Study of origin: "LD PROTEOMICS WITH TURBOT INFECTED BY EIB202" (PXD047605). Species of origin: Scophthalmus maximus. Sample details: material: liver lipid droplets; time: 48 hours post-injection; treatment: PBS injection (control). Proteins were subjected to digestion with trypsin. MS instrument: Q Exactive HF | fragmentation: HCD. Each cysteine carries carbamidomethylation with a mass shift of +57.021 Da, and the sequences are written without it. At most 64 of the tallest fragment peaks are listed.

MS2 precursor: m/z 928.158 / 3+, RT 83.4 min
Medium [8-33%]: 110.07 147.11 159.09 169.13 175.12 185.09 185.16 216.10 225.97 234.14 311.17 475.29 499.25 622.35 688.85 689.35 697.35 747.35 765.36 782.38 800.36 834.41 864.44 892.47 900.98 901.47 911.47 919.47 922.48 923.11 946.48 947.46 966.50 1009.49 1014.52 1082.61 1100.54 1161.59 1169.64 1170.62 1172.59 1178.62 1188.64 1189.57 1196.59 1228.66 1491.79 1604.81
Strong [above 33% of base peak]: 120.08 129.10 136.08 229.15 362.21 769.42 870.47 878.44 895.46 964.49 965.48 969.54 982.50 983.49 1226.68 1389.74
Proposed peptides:
1. QHSTNTLLSPVNTYGSLVTFFLGASK 90%
Molecular formula: C126H196N32O39
Calculated monoisotopic mass: 2781.4337 Da
Bonds covered: 16 of 25
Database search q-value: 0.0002
Peak assignments: 147.11 [y1], 234.14 [y2], 362.21 [y4], 475.29 [y5], 622.35 [y6], 769.42 [y7], 870.47 [y8], 969.54 [y9], 1082.61 [y10], 1169.64 [y11], 1226.68 [y12], 1389.74 [y13], 1604.81 [y15], 900.98 [y17(2+)], 782.38 [b7], 895.46 [b8], 982.50 [b9], 1178.62 [b11], 697.35 [b13(2+)], 129.10 [y1-18], 892.47 [y17-17(2+)], 765.36 [b7-17], 878.44 [b8-17], 964.49 [b9-18], 965.48 [b9-17], 1161.59 [b11-17], 688.85 [b13-17(2+)], 922.48 [parent-17(3+)], 185.09 [int SP], 216.10 [int TN], 311.17 [int PVN], 110.07 [imm(H)], 120.08 [imm(F)], 136.08 [imm(Y)], 689.35 [b13-17(2+)+i]